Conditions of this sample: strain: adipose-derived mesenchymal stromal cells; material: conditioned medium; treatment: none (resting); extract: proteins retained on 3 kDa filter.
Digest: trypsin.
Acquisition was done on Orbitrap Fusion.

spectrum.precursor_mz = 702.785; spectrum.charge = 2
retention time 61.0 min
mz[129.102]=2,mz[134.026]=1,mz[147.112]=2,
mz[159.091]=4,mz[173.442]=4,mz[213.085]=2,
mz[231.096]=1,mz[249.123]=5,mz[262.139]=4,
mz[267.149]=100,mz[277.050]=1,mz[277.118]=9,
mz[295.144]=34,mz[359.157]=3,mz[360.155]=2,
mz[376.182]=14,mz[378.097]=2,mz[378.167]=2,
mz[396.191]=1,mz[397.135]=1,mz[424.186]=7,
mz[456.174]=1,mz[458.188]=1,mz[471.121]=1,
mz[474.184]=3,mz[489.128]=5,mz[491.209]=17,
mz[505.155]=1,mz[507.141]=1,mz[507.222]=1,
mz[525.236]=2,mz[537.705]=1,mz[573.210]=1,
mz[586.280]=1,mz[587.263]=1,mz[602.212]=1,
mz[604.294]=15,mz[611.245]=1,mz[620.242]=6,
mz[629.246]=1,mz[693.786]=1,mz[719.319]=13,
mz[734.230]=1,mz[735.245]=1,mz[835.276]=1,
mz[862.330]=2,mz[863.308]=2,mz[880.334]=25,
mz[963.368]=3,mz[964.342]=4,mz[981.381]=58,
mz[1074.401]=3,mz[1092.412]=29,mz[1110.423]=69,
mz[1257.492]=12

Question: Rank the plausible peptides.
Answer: FFETC(cm)DLDNDK
Conf.: firm, 99%

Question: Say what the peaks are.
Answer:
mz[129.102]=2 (y1-H2O),mz[134.026]=1 (unknown),mz[147.112]=2 (y1),
mz[159.091]=4 (unknown),mz[173.442]=4 (unknown),mz[213.085]=2 (int(ET-H2O)),
mz[231.096]=1 (int(ET)),mz[249.123]=5 (int(FE-CO)),mz[262.139]=4 (y2),
mz[267.149]=100 (a2),mz[277.050]=1 (int(C(cm)D)),mz[277.118]=9 (int(FE)),
mz[295.144]=34 (b2),mz[359.157]=3 (y3-NH3),mz[360.155]=2 (int(FET-H2O)),
mz[376.182]=14 (y3),mz[378.097]=2 (int(TC(cm)D)),mz[378.167]=2 (int(FET)),
mz[396.191]=1 (a3),mz[397.135]=1 (unknown),mz[424.186]=7 (b3),
mz[456.174]=1 (unknown),mz[458.188]=1 (int(DLDN)),mz[471.121]=1 (unknown),
mz[474.184]=3 (y4-NH3),mz[489.128]=5 (unknown),mz[491.209]=17 (y4),
mz[505.155]=1 (unknown),mz[507.141]=1 (int(ETC(cm)D)),mz[507.222]=1 (b4-H2O),
mz[525.236]=2 (b4),mz[537.705]=1 (unknown),mz[573.210]=1 (unknown),
mz[586.280]=1 (y5-H2O),mz[587.263]=1 (y5-NH3),mz[602.212]=1 (unknown),
mz[604.294]=15 (y5),mz[611.245]=1 (unknown),mz[620.242]=6 (y10-H2O++),
mz[629.246]=1 (y10++),mz[693.786]=1 (unknown),mz[719.319]=13 (y6),
mz[734.230]=1 (unknown),mz[735.245]=1 (unknown),mz[835.276]=1 (unknown),
mz[862.330]=2 (y7-H2O),mz[863.308]=2 (y7-NH3),mz[880.334]=25 (y7),
mz[963.368]=3 (y8-H2O),mz[964.342]=4 (unknown),mz[981.381]=58 (y8),
mz[1074.401]=3 (unknown),mz[1092.412]=29 (y9-H2O),mz[1110.423]=69 (y9),
mz[1257.492]=12 (y10)

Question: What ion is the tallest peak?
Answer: m/z 267.149, ion a2, the first 2 residues (FF), charge 1+, minus CO.

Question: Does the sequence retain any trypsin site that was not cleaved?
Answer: Zero.